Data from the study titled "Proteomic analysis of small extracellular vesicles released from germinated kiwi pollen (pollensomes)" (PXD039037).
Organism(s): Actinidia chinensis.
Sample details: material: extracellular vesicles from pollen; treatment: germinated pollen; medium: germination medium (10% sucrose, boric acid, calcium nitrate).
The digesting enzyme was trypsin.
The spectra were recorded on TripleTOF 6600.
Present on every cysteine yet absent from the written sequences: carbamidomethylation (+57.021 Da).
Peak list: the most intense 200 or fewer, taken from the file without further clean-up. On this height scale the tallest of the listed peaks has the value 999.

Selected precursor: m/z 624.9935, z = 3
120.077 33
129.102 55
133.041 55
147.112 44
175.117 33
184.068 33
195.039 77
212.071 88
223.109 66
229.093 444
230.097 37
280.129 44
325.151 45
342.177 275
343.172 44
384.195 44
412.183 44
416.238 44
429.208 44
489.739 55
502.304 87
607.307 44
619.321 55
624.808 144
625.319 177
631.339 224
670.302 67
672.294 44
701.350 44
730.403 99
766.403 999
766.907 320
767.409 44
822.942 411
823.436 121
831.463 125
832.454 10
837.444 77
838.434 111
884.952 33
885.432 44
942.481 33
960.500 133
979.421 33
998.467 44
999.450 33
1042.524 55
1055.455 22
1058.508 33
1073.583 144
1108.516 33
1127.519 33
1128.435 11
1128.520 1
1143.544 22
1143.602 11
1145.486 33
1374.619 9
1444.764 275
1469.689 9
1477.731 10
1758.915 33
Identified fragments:
| m/z | ion |
|---|---|
| 766.403 | y14++ |
| 229.093 | b2+ |
| 822.942 | y15++ |
| 766.907 | y14++ isotope |
| 1444.764 | y13+ |
| 342.177 | b3+ |
| 631.339 | y5+ |
| 1073.583 | y9+ |
| 960.500 | y8+ |
| 831.463 | y7+ |
| 730.403 | y6+ |
| 502.304 | y4+ |
| 619.321 | precursor-NH3+++ |
| 1042.524 | b10+ |
| 325.151 | b3-NH3+ |
| 412.183 | b4-NH3+ |
| 416.238 | y7++ |
| 429.208 | b4+ |
| 672.294 | b7+ |
| 767.409 | y14++ 2nd isotope |
| 230.097 | b2+ isotope |
| 175.117 | y1+ |
| 942.481 | y8-H2O+ |
| 1758.915 | y16+ |
| 1469.689 | b14-NH3+ |
Peptide: NNLSGGEKLETVEDIVR
Match confidence: confident, 99%
Lower-ranked matches: none
Modifications: none
Molecular formula: C78H133N23O30
Theoretical neutral mass: 1871.9589 Da
Error: -0.1 ppm
Cleavages seen: 12 of 16
From protein: phosphoglucomutase (alpha-D-glucose-1,6-bisphosphate-dependent) (CEY00_Acc28398, A0A2R6PGP8)
Residues: 419-435
Precursor neutral mass: 1871.959 Da
Order not fixed by the main ion series: G5-E7, D14-V16